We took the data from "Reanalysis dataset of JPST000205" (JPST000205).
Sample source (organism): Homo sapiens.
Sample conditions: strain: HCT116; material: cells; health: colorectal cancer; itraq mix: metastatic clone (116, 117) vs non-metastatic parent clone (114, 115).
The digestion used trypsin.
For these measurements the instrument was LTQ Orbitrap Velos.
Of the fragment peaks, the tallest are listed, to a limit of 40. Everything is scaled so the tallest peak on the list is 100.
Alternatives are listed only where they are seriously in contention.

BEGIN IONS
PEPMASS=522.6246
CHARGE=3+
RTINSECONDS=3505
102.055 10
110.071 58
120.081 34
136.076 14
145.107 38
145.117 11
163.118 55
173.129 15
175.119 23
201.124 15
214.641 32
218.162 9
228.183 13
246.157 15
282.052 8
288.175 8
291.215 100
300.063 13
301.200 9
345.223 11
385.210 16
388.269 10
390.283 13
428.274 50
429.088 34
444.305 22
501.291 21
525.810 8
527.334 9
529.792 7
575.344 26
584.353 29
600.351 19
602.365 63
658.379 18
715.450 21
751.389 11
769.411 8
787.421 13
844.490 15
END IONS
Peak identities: 102.055 [immonium E]; 110.071 [immonium H]; 120.081 [immonium F]; 145.107 [intact tag]; 173.129 [VT-CO internal]; 201.124 [VT internal]; 214.641 [y2^2]; 218.162 [a1]; 246.157 [b1]; 288.175 [y3^2]; 291.215 [y1]; 345.223 [b2]; 428.274 [y2]; 501.291 [p-CH4SO^3]; 527.334 [b4-H2O]; 575.344 [y3]; 584.353 [b5-H2O]; 602.365 [b5]; 658.379 [y4-CH4SO]; 715.450 [b6]; 787.421 [y5-CH4SO]; 844.490 [b7]
Suggested sequence: [+144.1021]-TVVTGIEM[+15.9949]FHK[+144.1021], 99%
Modified residues: an iTRAQ 4-plex tag on the N-terminus, oxidation on M8 and an iTRAQ 4-plex tag on K11 | Chemical formula: C65[13C]6H116N16[15N]2O19S | Calculated mass: 1564.8527 Da | Bonds covered: 8 of 10 | Protein's organism: Homo sapiens | Stretches of unproven order: V3-G5